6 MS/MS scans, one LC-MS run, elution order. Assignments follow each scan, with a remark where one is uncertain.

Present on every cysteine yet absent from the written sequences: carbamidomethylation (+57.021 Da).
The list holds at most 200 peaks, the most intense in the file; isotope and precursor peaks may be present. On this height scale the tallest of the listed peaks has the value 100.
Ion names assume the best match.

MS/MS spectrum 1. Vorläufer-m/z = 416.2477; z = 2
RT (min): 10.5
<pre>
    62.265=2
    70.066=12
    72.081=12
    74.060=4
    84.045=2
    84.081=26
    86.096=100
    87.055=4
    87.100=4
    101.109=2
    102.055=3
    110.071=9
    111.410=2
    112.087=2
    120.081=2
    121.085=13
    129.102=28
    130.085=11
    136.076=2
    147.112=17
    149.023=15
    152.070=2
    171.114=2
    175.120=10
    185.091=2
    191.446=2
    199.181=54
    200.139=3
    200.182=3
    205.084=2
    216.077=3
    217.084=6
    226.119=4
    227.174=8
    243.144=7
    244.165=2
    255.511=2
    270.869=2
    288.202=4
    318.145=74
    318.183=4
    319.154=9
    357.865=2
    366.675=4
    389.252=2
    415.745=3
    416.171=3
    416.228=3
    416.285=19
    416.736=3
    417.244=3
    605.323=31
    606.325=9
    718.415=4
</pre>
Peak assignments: none made
Putative peptide: no confident match

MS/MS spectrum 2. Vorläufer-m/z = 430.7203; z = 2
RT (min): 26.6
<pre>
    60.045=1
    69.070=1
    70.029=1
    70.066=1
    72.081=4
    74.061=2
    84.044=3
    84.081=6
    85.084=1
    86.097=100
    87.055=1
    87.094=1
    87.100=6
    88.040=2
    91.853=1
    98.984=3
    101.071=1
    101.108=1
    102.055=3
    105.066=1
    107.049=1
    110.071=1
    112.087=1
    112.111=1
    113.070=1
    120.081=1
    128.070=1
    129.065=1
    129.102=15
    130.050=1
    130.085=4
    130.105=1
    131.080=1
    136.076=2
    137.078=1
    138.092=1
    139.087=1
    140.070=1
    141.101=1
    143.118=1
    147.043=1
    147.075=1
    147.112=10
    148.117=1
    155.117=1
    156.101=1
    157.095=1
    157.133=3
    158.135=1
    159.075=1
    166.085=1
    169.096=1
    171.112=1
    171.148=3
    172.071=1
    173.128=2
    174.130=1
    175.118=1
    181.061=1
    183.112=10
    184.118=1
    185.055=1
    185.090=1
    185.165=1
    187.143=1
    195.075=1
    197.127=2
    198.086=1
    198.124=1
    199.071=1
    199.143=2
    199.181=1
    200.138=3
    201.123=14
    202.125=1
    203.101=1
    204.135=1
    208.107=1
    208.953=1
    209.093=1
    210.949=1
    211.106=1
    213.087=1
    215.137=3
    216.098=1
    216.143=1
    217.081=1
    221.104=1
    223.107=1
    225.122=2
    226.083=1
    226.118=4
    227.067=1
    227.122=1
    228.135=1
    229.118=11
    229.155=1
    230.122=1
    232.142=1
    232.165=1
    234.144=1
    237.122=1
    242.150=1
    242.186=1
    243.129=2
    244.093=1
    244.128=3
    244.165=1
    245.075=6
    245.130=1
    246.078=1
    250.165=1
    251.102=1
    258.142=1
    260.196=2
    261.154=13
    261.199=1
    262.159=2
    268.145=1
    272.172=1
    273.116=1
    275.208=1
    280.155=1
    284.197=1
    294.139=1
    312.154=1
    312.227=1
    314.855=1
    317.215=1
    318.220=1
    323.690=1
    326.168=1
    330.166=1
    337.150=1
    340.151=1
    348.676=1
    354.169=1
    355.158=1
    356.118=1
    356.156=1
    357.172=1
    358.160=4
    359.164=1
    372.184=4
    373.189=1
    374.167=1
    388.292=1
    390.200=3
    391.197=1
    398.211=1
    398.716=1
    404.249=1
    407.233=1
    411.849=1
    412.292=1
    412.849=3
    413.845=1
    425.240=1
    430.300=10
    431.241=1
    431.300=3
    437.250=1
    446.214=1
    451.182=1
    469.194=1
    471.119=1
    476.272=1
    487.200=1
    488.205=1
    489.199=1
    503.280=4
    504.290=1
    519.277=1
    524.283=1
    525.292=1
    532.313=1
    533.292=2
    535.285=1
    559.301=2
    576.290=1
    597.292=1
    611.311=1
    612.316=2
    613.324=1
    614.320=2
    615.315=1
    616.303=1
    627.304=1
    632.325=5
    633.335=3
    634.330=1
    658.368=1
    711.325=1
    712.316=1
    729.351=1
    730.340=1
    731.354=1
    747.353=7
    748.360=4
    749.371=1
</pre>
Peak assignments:
immonium E-H2O 84.044
immonium K-NH3 84.081
immonium K-NH3 M+1 85.084
immonium L/I 86.097
immonium N 87.055
immonium L/I M+1 87.100
immonium D 88.040
immonium K 101.108
immonium E 102.055
y1-H2O 129.102
y1-NH3 130.085
y1-H2O M+1 130.105
y1 147.112
y1 M+1 148.117
a2 201.123
a2 M+1 202.125
b2-H2O 211.106
int. EN-CO 216.098
int. DE-CO 217.081
int. EN-H2O 226.083
int. DE-H2O 227.067
b2 229.118
b2 M+1 230.122
int. EN 244.093
y2-NH3 244.128
int. DE 245.075
y2-NH3 M+1 245.130
int. DE M+1 246.078
y2 261.154
y2 M+1 262.159
a3 330.166
b3-H2O 340.151
b3 358.160
b3 M+1 359.164
y3-H2O 372.184
y3-H2O M+1 373.189
y3 390.200
int. DELE 487.200
int. DELE M+1 488.205
y4 503.280
y5-H2O 614.320
y5 632.325
y5 M+1 633.335
y6-H2O 729.351
y6 747.353
y6 M+1 748.360
Putative peptide: LDELENK - 0.95
Elemental formula: C36H61N9O15 | Calculated mass: 859.4287 Da | Precursor error: -3.1 ppm

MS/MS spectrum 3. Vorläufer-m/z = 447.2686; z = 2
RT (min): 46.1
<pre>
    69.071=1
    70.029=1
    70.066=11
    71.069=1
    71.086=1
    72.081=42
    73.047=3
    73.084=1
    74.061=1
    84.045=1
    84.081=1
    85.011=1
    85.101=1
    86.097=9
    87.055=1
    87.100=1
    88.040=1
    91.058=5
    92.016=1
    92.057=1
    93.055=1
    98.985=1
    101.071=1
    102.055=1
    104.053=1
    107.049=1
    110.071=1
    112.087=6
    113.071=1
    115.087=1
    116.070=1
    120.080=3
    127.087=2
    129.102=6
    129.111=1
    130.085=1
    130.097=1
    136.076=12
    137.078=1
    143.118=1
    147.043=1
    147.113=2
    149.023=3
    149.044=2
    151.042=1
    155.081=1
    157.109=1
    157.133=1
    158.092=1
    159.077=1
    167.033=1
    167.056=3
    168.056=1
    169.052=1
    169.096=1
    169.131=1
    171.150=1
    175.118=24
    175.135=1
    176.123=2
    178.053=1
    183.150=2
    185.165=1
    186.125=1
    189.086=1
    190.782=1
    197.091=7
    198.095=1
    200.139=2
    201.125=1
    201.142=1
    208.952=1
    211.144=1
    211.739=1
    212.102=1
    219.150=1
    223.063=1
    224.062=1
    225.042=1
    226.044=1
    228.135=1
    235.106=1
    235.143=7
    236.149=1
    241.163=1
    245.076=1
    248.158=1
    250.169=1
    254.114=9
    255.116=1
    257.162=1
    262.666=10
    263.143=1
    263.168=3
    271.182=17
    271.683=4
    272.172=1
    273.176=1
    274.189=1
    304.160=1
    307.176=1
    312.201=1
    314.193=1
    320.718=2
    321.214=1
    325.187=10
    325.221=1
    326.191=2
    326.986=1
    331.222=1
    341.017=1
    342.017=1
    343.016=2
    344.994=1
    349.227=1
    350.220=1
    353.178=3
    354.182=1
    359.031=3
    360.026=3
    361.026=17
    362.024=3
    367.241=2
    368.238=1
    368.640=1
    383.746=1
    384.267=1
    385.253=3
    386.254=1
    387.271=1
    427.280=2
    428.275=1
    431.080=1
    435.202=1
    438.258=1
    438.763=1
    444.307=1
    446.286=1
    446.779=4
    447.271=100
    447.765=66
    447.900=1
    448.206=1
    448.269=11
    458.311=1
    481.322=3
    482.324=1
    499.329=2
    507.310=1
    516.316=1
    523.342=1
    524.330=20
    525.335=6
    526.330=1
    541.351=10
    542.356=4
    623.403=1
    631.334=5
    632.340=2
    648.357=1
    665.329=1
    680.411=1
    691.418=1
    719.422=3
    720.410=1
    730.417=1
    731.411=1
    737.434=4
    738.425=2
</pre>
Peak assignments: none made
Putative peptide: unassigned

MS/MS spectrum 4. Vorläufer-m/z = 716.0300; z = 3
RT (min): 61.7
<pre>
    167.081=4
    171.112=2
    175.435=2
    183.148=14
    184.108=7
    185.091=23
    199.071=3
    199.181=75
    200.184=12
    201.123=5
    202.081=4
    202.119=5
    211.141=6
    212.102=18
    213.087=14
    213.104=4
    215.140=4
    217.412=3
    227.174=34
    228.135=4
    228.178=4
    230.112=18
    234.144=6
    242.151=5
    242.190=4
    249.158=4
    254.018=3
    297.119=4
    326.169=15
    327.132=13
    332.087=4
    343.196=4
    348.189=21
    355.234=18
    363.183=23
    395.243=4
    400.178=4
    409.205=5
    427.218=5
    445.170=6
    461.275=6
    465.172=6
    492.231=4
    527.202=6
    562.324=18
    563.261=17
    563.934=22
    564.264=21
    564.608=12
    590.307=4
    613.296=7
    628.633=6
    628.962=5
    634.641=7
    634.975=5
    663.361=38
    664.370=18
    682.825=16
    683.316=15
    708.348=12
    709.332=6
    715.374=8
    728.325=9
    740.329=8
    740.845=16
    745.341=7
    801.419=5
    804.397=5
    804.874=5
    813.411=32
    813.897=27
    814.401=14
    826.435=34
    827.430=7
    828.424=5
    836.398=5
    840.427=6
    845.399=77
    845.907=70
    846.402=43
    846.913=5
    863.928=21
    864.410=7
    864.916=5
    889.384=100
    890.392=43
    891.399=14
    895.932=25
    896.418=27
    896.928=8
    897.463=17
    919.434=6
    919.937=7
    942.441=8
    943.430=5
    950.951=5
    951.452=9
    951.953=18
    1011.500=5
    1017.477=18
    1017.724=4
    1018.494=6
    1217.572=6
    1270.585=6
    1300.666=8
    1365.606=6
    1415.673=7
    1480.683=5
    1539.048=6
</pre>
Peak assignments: none made
Putative peptide: no reliable match

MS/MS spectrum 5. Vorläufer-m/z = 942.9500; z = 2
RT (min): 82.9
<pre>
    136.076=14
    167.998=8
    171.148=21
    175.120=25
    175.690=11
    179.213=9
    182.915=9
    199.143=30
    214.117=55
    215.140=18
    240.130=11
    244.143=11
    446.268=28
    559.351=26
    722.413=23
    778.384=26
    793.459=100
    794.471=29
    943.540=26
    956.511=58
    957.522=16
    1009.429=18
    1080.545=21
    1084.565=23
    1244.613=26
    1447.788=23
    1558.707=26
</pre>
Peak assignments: none made
Putative peptide: unknown

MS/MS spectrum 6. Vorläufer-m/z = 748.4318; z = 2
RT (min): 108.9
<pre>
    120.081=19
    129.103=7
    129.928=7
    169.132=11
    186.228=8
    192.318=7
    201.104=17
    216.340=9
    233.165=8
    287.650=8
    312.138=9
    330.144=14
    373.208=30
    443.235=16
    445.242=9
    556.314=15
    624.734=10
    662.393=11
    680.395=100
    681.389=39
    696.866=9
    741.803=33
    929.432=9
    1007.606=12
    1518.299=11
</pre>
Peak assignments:
immonium F 120.081
y1-H2O 129.103
a2 233.165
y3 373.208
int. PMTL 443.235
int. PMTLI 556.314
y6-H2O 662.393
y6 680.395
y9 1007.606
Putative peptide: LFPMTLIPPIPEK - 0.85
Elemental formula: C73H118N14O17S | Calculated mass: 1494.8520 Da | Precursor error: -2.0 ppm

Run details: Material from Saccharomyces cerevisiae was analysed. Benchmark study testing how statistical analysis affects the detection of differentially abundant proteins in label-free LC-MS/MS. Four samples with a constant yeast tryptic digest background were spiked with six proteins at different known amounts, and each sample was analysed in three acquisitions. This project holds the OpenMS analysis exported to mzTab. Conditions of this sample: strain: S288c (ATCC 204508); material: tryptic digest of whole cells with spiked-in protein digests; spike-in mixture: sample 1. The protease here was trypsin. The peptide ions were fragmented by HCD; the mass spectrometer was Q Exactive.